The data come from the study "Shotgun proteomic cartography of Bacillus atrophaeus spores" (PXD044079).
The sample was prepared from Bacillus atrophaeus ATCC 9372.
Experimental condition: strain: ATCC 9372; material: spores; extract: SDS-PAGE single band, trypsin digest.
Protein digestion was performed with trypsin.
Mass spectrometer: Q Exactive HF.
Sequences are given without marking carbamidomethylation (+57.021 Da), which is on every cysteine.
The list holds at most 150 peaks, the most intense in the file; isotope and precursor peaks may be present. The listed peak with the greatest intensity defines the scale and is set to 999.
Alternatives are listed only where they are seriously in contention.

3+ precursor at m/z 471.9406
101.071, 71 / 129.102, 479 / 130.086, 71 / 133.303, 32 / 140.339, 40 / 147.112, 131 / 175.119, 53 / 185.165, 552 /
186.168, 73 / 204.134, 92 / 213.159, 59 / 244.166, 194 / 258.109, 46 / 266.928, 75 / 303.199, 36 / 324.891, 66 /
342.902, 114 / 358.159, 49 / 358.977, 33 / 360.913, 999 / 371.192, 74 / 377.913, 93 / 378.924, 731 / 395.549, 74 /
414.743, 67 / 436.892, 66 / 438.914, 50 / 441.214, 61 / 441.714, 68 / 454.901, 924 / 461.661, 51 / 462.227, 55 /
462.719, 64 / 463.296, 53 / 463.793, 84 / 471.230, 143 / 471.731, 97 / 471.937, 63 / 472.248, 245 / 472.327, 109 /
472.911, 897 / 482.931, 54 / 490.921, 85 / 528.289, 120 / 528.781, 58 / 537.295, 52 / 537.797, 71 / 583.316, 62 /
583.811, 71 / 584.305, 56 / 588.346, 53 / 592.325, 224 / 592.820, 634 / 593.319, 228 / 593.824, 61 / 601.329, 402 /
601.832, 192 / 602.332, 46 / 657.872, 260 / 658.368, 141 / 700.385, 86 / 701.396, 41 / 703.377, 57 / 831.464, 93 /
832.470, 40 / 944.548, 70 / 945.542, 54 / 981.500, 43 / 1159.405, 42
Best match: VIQELKDREVGK
Certainty: near certain, 99%
Mods: none | Formula: C61H108N18O20 | Monoisotopic mass: 1412.7987 Da | Precursor mass error: +0.9 ppm | Backbone bonds with an ion: 10 of 11 | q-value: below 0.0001 | Protein: UDP-N-acetylenolpyruvoylglucosamine reductase (murB, A0ABM5LWC3) | Taxon: Bacillus atrophaeus | Observed mass: 1412.800 Da | Order taken from the database: R8-E9
Peak annotations:
101.071,Imm-Q
129.102,y1-H2O
130.086,y1-NH3
147.112,y1
185.165,a2
186.168,a2 M+1
204.134,y2
213.159,b2
303.199,y3
371.192,internal IQE
438.914,y11+++
471.937,precursor+++
528.289,y9-H2O++
528.781,y9-NH3++
537.295,y9++
588.346,y5
592.325,y10-H2O++
592.820,y10-NH3++
593.319,y10-NH3++ M+1
593.824,y10-NH3++ M+2
601.329,y10++
601.832,y10++ M+1
602.332,y10++ M+2
657.872,y11++
658.368,y11++ M+1
703.377,y6
831.464,y7
832.470,y7 M+1
944.548,y8